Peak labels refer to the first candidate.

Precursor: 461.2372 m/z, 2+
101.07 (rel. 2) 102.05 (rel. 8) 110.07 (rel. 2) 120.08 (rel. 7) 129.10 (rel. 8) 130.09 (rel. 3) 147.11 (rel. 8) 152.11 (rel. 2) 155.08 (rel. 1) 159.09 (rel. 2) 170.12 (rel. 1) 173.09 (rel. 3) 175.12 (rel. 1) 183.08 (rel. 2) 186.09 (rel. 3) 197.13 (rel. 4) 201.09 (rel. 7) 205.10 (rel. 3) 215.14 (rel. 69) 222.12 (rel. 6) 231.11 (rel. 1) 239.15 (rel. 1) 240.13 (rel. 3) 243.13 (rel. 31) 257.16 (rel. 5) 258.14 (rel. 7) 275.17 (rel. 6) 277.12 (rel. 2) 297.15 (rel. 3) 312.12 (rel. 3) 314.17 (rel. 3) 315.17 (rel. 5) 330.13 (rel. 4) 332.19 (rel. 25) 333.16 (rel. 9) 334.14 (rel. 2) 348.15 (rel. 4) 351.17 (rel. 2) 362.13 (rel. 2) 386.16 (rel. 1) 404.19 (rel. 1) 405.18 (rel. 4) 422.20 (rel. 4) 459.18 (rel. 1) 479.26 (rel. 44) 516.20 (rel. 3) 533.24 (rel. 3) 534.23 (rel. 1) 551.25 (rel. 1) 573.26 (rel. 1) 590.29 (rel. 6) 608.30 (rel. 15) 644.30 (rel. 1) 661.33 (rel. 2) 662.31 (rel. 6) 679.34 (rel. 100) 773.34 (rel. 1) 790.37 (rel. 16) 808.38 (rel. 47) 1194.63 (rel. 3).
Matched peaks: 147.11 y1 +K; 275.17 y2 +Q; 332.19 y3 +G; 479.26 y4 +F; 240.13 y4^2; 608.30 y5 +E; 679.34 y6 +A; 808.38 y7 +E; 243.13 b2 +LE; 314.17 b3 +A; 129.10 y1-H2O; 130.09 y1-NH3; 257.16 y2-H2O; 258.14 y2-NH3; 315.17 y3-NH3; 661.33 y6-H2O; 662.31 y6-NH3; 790.37 y7-H2O; 215.14 a2; 173.09 int EA-CO; 183.08 int EA-H2O; 186.09 int GQ; 201.09 int EA; 205.10 int FG; 277.12 int EF; 312.12 int EAE-H2O; 330.13 int EAE; 333.16 int FGQ; 334.14 int EFG; 348.15 int AEF; 405.18 int AEFG; 101.07 Imm-Q; 102.05 Imm-E; 120.08 Imm-F
Ranked matches:
- LEAEFGQK: 0.99
Calculated monoisotopic mass: 920.4603 Da | Precursor mass error: -0.5 ppm | Intensity explained: 89% | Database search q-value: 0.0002

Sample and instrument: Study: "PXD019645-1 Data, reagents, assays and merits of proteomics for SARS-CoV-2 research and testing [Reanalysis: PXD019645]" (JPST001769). enzyme=trypsin. The spectra were recorded on Orbitrap Fusion Lumos.